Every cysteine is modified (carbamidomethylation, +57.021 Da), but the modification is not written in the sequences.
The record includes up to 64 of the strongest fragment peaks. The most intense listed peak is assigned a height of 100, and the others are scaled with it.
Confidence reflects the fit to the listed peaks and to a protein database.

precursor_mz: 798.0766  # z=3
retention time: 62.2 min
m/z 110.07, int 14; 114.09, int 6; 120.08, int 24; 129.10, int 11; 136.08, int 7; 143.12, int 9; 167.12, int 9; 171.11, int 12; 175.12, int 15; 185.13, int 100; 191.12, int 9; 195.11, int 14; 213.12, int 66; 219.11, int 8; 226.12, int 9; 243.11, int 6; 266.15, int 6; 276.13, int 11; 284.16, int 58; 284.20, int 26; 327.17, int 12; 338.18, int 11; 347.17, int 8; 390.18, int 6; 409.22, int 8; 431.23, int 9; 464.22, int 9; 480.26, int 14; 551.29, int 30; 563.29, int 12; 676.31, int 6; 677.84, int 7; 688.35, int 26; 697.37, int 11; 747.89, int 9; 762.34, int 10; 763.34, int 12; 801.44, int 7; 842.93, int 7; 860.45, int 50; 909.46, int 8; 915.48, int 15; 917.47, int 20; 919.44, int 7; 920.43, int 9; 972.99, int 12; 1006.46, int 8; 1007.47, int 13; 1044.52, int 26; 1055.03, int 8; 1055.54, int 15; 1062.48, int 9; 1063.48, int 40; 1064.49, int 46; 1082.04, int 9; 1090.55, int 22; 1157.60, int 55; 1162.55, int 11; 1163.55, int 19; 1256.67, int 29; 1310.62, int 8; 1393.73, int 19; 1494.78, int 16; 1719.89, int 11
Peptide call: (+42.01)-AVAFQNPQTHVIENLHAAAYR
P(correct): 0.99
Chemical formula: C107H162N32O31
Calculated monoisotopic mass: 2391.2084 Da
Protein match: Cytochrome b-c1 complex subunit 2, mitochondrial (UQCRC2, P22695)
Protein positions: 163-183
Order not shown by the fragments: A1-V2, P7-Q8
What each peak is: 185.13 a2 | 213.12 b2 | 284.16 b3 | 1157.60 y10 | 860.45 y15++ | 551.29 y5 | 1256.67 y11 | 1044.52 y9 | 688.35 y6 | 120.08 imm(F) | 1090.55 y19++ | 917.47 y16++ | 1393.73 y12 | 1494.78 y13 | 915.48 y8 | 175.12 y1 | 1055.54 y18++ 13C | 195.11 b2-H2O | 480.26 y4 | 110.07 imm(H) | 972.99 y17-NH3++ | 171.11 int. VA | 563.29 int. PQTHV | 327.17 int. PQT | 276.13 int. FQ | 338.18 y2 | 1719.89 y15 | 697.37 y12++ | 143.12 int. VA-CO | 226.12 int. PQ | 464.22 int. PQTH | 1082.04 y19-NH3++ | 191.12 int. AF-CO | 747.89 y13++ | 431.23 b4 | 219.11 int. AF | 409.22 y3 | 1055.03 y18++ | 347.17 int. AFQ | 801.44 y7 | 136.08 imm(Y) | 266.15 b3-H2O | 390.18 int. FQN | 243.11 int. QN

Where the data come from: Biological source: Homo sapiens. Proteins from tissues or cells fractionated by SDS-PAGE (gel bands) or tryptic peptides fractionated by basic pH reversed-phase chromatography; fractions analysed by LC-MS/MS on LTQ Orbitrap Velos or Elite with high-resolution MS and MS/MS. Experimental condition: clinical group: histologically normal; time: adult; material: rectum; extract: SDS-PAGE gel protein fractionation; method: gel fractionation, LTQ Orbitrap Elite; fraction: 17. Proteins were digested with trypsin. Which fragmentation method? HCD.